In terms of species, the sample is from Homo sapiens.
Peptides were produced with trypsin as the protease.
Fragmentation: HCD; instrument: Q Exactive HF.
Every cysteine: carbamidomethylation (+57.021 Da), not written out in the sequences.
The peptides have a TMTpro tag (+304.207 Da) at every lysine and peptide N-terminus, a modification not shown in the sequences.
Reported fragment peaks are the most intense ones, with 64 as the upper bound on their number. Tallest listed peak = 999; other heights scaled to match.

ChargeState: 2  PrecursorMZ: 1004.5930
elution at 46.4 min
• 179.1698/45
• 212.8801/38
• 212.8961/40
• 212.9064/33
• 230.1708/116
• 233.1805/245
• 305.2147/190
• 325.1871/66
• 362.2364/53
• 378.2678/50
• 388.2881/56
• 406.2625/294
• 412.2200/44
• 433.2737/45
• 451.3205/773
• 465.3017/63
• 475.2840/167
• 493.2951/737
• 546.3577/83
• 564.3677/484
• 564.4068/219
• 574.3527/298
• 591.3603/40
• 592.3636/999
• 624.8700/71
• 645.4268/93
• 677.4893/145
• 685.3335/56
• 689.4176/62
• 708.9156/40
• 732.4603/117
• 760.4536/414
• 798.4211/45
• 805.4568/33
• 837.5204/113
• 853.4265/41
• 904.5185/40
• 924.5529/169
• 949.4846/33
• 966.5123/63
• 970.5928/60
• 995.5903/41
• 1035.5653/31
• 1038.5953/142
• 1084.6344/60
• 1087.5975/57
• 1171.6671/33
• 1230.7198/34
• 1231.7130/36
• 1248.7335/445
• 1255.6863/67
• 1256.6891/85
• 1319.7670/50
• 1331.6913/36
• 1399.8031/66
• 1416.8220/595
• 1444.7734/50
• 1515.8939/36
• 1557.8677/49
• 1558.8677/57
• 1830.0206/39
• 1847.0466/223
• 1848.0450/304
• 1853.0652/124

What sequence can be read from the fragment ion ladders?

At charge 2+, a precursor m/z of 1004.5930 gives a neutral mass of 2007.171 Da.

y series from the C-terminal end, starting value H2O + H+ (19.018):
y1 451.3205: +432.3027 = K(+304.21)
y2 564.4068: +113.0863 = L/I
y3 677.4893: +113.0825 = L/I
y4 837.5204: +160.0311 = C(+57.02)
y5 924.5529: +87.0325 = S
y6 1038.5953: +114.0424 = N
y8 1248.7335: +210.1382 = a gap consistent with L/I + P
y9 1319.7670: +71.0335 = A
y10 1416.8220: +97.0550 = P
y11 1515.8939: +99.0719 = V
Spacing between the final y ion and MH+: 492.28 = a gap consistent with G + M, or S + T, after taking off the terminal +304.21

The b series goes from the N-terminus, and its starting value is a proton (1.007):
b1 406.2625: +405.2552 = T with the terminal +304.21
b2 493.2951: +87.0326 = S
b3 592.3636: +99.0685 = V
b4 689.4176: +97.0540 = P
b5 760.4536: +71.0360 = A
b7 970.5928: +210.1392 = a gap consistent with L/I + P
b8 1084.6344: +114.0416 = N
b9 1171.6671: +87.0327 = S
b10 1331.6913: +160.0242 = C(+57.02)
b11 1444.7734: +113.0821 = L/I
b12 1557.8677: +113.0943 = L/I
MH+ - H2O - last b ion: 432.30 = K(+304.21)

Putting the steps together: TSVPA<210.1392>NSCLLK. This is not a full sequence. I and L are not distinguished.

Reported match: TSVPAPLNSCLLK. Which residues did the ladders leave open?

210.1392 Da is PL, whose residues add up to 210.137.
The peptide's calculated mass is 2007.168 Da.

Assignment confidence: 99%
Ion assignments: 592.3636 b3+, 451.3205 y1+, 493.2951 b2+, 1416.8220 y10+, 564.3677 a3+, 1248.7335 y8+, 760.4536 b5+, 574.3527 b3-H2O+, 406.2625 b1+, 564.4068 y2+, 305.2147 cleaved tag, 924.5529 y5+, 475.2840 b2-H2O+, 677.4893 y3+, 1038.5953 y6+, 732.4603 a5+, 837.5204 y4+, 624.8700 y8++, 1399.8031 y10-NH3+, 325.1871 int(PLN), 465.3017 a2+, 689.4176 b4+, 970.5928 b7+, 1084.6344 b8+, 1558.8677 b12+ 13C, 685.3335 int(PLNSCL), 1319.7670 y9+, 1444.7734 b11+, 378.2678 a1+, 1557.8677 b12+, 412.2200 int(PLNS), 995.5903 precursor-H2O++, 708.9156 y10++, 1231.7130 y8-NH3+, 1515.8939 y11+, 1331.6913 b10+, 1230.7198 y8-H2O+, 1171.6671 b9+